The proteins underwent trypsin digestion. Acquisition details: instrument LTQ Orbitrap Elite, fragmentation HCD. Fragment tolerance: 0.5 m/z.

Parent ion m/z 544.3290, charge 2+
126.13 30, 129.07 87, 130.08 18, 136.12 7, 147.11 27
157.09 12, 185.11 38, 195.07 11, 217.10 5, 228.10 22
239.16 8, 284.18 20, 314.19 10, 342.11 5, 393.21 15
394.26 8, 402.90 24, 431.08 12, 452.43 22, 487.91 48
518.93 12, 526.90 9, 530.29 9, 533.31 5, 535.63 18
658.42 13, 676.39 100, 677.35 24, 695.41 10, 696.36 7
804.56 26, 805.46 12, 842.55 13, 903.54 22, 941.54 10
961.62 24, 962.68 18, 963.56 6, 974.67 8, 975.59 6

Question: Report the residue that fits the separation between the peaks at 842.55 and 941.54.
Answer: Delta = 98.99; match: valine (V) (residue mass 99.07).

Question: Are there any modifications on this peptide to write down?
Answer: No modifications to list.

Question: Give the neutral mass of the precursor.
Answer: 1086.643 Da, from (m/z − 1.00728) × 2.

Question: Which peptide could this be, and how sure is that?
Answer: IAVKPADFVK (99%)

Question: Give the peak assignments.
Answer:
147.11  y1
393.21  y3
676.39  y6
804.56  y7
402.90  y7^2
903.54  y8
452.43  y8^2
974.67  y9
487.91  y9^2
185.11  b2
284.18  b3
695.41  b7
842.55  b8
941.54  b9
129.07  y1-H2O
228.10  y2-H2O
658.42  y6-H2O
157.09  a2
535.63  precursor-H2O^2
677.35  y6 iso1
805.46  y7 iso1
975.59  y9 iso1

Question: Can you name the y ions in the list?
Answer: y1, y3, y6, y7, y8 and y9.

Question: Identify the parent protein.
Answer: cellulase (Ccel_0428, B8I5Z4, Ruminiclostridium cellulolyticum), residues 494 to 503.

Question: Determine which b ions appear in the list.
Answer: b2, b3, b7, b8 and b9.

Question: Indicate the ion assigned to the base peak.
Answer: At m/z 676.39 the ion is y6, which denotes the last 6 residues (PADFVK), charge 1+.